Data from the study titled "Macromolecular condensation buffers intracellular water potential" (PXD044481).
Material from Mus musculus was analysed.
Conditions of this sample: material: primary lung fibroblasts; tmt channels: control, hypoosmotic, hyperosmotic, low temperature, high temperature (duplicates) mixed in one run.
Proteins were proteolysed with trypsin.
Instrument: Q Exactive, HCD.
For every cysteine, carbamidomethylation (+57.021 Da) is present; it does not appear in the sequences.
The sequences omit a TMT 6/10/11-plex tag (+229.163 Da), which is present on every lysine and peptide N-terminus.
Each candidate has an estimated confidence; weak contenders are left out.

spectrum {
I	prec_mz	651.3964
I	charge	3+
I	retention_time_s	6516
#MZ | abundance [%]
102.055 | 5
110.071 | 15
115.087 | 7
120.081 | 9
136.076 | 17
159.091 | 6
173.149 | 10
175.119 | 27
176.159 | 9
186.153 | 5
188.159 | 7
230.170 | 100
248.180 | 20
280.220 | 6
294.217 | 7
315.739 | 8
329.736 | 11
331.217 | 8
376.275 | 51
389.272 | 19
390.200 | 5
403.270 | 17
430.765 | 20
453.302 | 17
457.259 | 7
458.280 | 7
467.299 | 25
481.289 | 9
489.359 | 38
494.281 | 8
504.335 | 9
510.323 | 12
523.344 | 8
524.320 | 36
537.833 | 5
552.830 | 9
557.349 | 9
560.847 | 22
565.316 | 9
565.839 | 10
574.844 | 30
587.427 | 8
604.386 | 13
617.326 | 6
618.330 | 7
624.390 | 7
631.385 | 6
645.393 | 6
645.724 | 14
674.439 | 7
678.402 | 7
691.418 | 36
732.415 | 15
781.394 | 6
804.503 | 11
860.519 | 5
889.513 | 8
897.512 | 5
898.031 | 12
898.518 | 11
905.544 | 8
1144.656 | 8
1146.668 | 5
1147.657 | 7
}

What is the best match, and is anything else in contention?
1) KAFQNTLSDLK (prob. 99%)

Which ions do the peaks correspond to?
{"120.081": "F immonium", "230.170": "intact tag", "294.217": "b1^2", "329.736": "b2^2", "376.275": "y1", "403.270": "b3^2", "467.299": "b4^2", "489.359": "y2", "524.320": "b5^2", "565.839": "b6-H2O^2", "574.844": "b6^2", "587.427": "b1", "604.386": "y3", "631.385": "b7^2", "645.393": "precursor-H2O^3", "645.724": "precursor-NH3^3", "691.418": "y4", "732.415": "b9^2", "804.503": "y5", "905.544": "y6", "1147.657": "y8"}